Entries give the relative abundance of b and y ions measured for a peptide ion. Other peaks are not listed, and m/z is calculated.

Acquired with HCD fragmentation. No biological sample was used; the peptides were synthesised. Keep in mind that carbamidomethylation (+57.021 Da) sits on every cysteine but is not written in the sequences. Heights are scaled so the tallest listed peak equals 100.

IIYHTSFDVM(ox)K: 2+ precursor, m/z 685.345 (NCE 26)
<peaks>
572.261 100 (y9(2+))
843.392 58 (y7)
490.729 42 (y8(2+))
1143.514 38 (y9)
227.175 36 (b2)
980.451 34 (y8)
977.473 31 (b8)
393.217 30 (y3)
628.803 27 (y10(2+))
294.148 25 (y2)
527.298 25 (b4)
742.344 25 (y6)
1076.541 25 (b9)
628.345 18 (b5)
147.113 12 (y1)
655.312 8 (y5)
1223.577 8 (b10)
390.239 4 (b3)
508.244 3 (y4)
</peaks>

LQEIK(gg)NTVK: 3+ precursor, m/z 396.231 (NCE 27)
<peaks>
461.272 100 (y4)
242.150 88 (b2)
147.113 79 (y1)
371.193 54 (b3)
703.410 37 (y5)
347.229 34 (y3)
246.181 30 (y2)
408.751 19 (y6(2+))
484.277 18 (b4)
352.208 12 (y5(2+))
816.494 11 (y6)
473.272 4 (y7(2+))
726.414 3 (b5)
945.536 3 (y7)
</peaks>

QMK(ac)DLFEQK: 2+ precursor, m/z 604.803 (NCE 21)
<peaks>
779.393 100 (y6)
551.282 93 (y4)
404.214 57 (y3)
475.253 52 (y7(2+))
949.499 47 (y7)
664.366 45 (y5)
275.171 42 (y2)
147.113 27 (y1)
260.106 23 (b2)
540.773 13 (y8(2+))
430.212 12 (b3)
934.434 8 (b7)
658.323 7 (b5)
1080.539 7 (y8)
545.239 6 (b4)
805.391 5 (b6)
1062.492 5 (b8)
</peaks>

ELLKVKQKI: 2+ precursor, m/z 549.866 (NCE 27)
<peaks>
484.313 100 (b4)
243.134 45 (b2)
260.197 38 (y2)
615.419 34 (y5)
743.514 34 (y6)
856.598 31 (y7)
428.803 22 (y7(2+))
485.345 16 (y8(2+))
516.350 14 (y4)
583.381 13 (b5)
</peaks>

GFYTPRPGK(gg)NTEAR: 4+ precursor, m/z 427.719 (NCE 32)
<peaks>
620.331 100 (y10(2+))
246.156 14 (y2)
670.855 10 (y11(2+))
986.501 8 (y8)
476.246 7 (y4)
175.119 6 (y1)
375.199 6 (y3)
590.289 6 (y5)
493.754 5 (y8(2+))
205.097 4 (b2)
413.890 3 (y10(3+))
571.805 3 (y9(2+))
667.336 1 (b11(2+))
</peaks>

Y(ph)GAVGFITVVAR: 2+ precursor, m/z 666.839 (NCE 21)
<peaks>
862.515 100 (y8)
372.096 41 (b3)
471.164 36 (b4)
658.425 30 (y6)
545.341 29 (y5)
961.583 27 (y9)
675.254 20 (b6)
345.224 16 (y3)
788.338 15 (b7)
805.493 14 (y7)
246.156 12 (y2)
301.058 12 (b2)
444.293 8 (y4)
528.185 8 (b5)
988.454 6 (b9)
1087.522 6 (b10)
175.119 4 (y1)
481.295 4 (y9(2+))
516.814 3 (y10(2+))
889.386 3 (b8)
1158.559 3 (b11)
</peaks>

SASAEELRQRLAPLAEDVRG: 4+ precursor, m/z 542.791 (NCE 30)
<peaks>
670.696 100 (y18(3+))
331.209 33 (y3)
159.076 16 (b2)
694.375 13 (y19(3+))
656.852 11 (b12(2+))
641.685 10 (y17(3+))
761.920 9 (b14(2+))
446.236 8 (y4)
575.278 8 (y5)
646.315 7 (y6)
797.439 6 (b15(2+))
531.978 3 (y14(3+))
618.006 3 (y16(3+))
232.140 2 (y2)
438.237 2 (b12(3+))
246.108 1 (b3)
574.992 1 (y15(3+))
</peaks>

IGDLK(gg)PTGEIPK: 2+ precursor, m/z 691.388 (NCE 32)
<peaks>
741.414 100 (y7)
244.166 44 (y2)
286.140 25 (b3)
641.362 23 (b5)
983.552 17 (y8)
492.280 8 (y8(2+))
1025.526 8 (b9)
1138.610 7 (b10)
147.113 5 (y1)
357.250 5 (y3)
399.224 5 (b4)
634.846 5 (y11(2+))
1268.684 5 (y11)
543.314 4 (y5)
548.822 3 (y9(2+))
644.361 3 (y6)
1096.636 3 (y9)
171.113 2 (b2)
1211.663 2 (y10)
606.335 1 (y10(2+))
</peaks>

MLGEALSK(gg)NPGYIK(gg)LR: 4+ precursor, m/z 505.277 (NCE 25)
<peaks>
530.341 100 (y3)
702.391 98 (y10(2+))
643.425 71 (y4)
480.785 59 (y7(2+))
794.452 43 (y12(2+))
245.132 41 (b2)
288.203 34 (y2)
502.233 34 (b5)
629.686 34 (y15(3+))
806.488 34 (y5)
960.562 32 (y7)
591.992 29 (y14(3+))
322.216 28 (y4(2+))
758.933 26 (y11(2+))
658.875 24 (y9(2+))
606.806 23 (b11(2+))
615.317 19 (b6)
403.748 13 (y5(2+))
537.806 12 (y8(2+))
529.769 11 (b9(2+))
529.970 11 (y12(3+))
572.985 11 (y13(3+))
863.510 10 (y6)
468.597 9 (y10(3+))
1074.605 9 (y8)
688.337 8 (b12(2+))
887.484 8 (y14(2+))
175.119 7 (y1)
265.674 7 (y3(2+))
506.291 5 (y11(3+))
302.153 4 (b3)
858.973 4 (y13(2+))
</peaks>

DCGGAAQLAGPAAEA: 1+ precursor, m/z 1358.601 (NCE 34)
<peaks>
532.182 100 (b6)
461.145 76 (b5)
660.241 76 (b7)
458.225 73 (y5)
773.325 72 (b8)
515.246 54 (y6)
844.362 37 (b9)
390.108 32 (b4)
586.283 19 (y7)
699.367 17 (y8)
901.383 16 (b10)
276.065 13 (b2)
290.135 8 (y3)
333.086 8 (b3)
</peaks>

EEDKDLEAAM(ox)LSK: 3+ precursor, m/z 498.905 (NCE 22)
<peaks>
636.339 100 (y6)
565.301 52 (y5)
318.673 30 (y6(2+))
494.264 23 (y4)
765.381 22 (y7)
618.811 20 (y11(2+))
234.145 10 (y2)
283.154 10 (y5(2+))
347.229 9 (y3)
147.113 5 (y1)
383.194 4 (y7(2+))
430.188 4 (b7(2+))
683.332 3 (y12(2+))
730.325 3 (b6)
859.368 3 (b7)
259.092 2 (b2)
465.706 2 (b8(2+))
561.297 2 (y10(2+))
247.636 1 (y4(2+))
439.736 1 (y8(2+))
574.742 1 (b10(2+))
617.241 1 (b5)
</peaks>

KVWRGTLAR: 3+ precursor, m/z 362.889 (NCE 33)
<peaks>
479.783 100 (y8(2+))
430.248 52 (y7(2+))
175.119 36 (y1)
517.309 23 (y5)
359.240 7 (y3)
246.156 6 (y2)
460.288 5 (y4)
337.209 4 (y6(2+))
414.250 1 (b3)
</peaks>